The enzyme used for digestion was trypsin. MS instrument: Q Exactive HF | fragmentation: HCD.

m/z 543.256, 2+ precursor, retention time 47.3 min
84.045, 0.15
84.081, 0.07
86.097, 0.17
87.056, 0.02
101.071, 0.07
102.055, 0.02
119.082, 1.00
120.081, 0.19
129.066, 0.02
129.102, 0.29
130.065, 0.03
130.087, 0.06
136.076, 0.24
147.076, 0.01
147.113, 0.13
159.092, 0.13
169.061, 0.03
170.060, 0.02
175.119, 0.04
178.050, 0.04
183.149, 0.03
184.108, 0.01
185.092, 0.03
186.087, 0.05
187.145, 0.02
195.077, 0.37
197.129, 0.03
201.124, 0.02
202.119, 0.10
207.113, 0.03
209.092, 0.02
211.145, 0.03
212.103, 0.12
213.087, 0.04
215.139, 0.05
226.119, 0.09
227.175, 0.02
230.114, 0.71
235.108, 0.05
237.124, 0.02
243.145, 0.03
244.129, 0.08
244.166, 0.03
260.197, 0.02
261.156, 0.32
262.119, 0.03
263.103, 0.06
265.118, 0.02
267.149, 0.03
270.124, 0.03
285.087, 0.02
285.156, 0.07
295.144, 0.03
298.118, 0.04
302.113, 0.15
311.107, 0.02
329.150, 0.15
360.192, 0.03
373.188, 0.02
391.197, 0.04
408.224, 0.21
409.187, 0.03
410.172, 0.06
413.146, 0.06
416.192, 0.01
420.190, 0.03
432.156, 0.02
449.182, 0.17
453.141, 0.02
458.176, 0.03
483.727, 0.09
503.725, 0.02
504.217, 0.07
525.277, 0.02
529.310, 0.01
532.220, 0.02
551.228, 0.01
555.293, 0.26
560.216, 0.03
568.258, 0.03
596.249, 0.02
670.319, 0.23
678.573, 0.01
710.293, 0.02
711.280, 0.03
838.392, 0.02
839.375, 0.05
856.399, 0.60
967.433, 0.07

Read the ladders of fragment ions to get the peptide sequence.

For the precursor at m/z 543.256 in charge state 2+, the neutral mass is 1084.497 Da.

y ladder (C-terminus first), start = water + proton (19.018):
y1 147.113: +128.095 = K
y2 261.156: +114.043 = N
y3 408.224: +147.068 = F
y4 555.293: +147.069 = F
y5 670.319: +115.026 = D
y6 856.399: +186.080 = W
Final y -> MH+: 229.11 = a gap consistent with Q + T

b series, read from the N-terminus, starting from a proton (1.007):
b2 230.114: +229.107 = a gap consistent with Q + T
b3 416.192: +186.078 = W

Putting the steps together: (229.107 Da)WDFFNK. This is not a full sequence.

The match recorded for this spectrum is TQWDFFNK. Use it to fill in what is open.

229.107: TQ, 229.106 by calculation
Calculated mass 1084.498 Da; observed 1084.497 Da.

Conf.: 0.99
Peaks accounted for: [(84.045, "imm(Q-NH3)"), (84.081, "imm(K-NH3)"), (87.056, "imm(N)"), (101.071, "imm(Q)"), (120.081, "imm(F)"), (129.102, "y1-H2O"), (130.087, "y1-NH3"), (147.113, "y1"), (159.092, "imm(W)"), (202.119, "a2"), (212.103, "b2-H2O"), (213.087, "b2-NH3"), (230.114, "b2"), (235.108, "int DF-CO"), (243.145, "y2-H2O"), (244.129, "y2-NH3"), (261.156, "y2"), (262.119, "int FN"), (263.103, "int DF"), (267.149, "int FF-CO"), (295.144, "int FF"), (302.113, "int WD"), (391.197, "y3-NH3"), (408.224, "y3"), (409.187, "int FFN"), (410.172, "int DFF"), (416.192, "b3"), (420.190, "y6-NH3^2+"), (449.182, "int WDF"), (483.727, "y7-H2O^2+"), (555.293, "y4"), (596.249, "int WDFF"), (670.319, "y5"), (838.392, "y6-H2O"), (839.375, "y6-NH3"), (856.399, "y6"), (967.433, "y7-NH3")]